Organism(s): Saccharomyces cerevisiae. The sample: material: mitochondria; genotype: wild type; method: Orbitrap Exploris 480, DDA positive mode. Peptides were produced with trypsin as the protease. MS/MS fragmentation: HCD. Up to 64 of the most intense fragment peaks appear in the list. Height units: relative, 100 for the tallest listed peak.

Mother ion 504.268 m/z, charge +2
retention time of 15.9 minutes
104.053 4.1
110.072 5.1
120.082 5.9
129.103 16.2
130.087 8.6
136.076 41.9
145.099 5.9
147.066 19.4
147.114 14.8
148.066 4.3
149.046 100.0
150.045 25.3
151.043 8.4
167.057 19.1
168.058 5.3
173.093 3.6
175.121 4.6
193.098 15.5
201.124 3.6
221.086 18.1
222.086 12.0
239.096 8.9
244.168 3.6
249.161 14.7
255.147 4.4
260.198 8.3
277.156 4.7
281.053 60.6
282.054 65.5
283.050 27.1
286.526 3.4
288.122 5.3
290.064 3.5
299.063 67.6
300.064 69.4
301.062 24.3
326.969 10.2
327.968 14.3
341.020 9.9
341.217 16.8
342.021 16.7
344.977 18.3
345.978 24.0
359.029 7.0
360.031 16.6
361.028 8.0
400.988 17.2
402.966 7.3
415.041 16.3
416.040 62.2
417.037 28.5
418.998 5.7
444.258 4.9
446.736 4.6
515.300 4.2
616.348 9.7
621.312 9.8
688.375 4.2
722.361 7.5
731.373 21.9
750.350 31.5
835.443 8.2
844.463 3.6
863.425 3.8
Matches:
1) YIDMPQLK (0.90)
Mods: none; Elemental formula: C46H74N10O13S; Monoisotopic mass: 1006.5158 Da; Matched intensity: 13%; Backbone bonds with an ion: 5 of 7; Source protein: Ectonucleotide pyrophosphatase/phosphodiesterase 2 (NPP2, P39997)
Ions assigned: 136.076 = Imm-Y, 731.373 = y6, 129.103 = y1-H2O, 147.114 = y1, 249.161 = a2, 616.348 = y5, 130.087 = y1-NH3, 260.198 = y2, 277.156 = b2, 104.053 = Imm-M, 844.463 = y7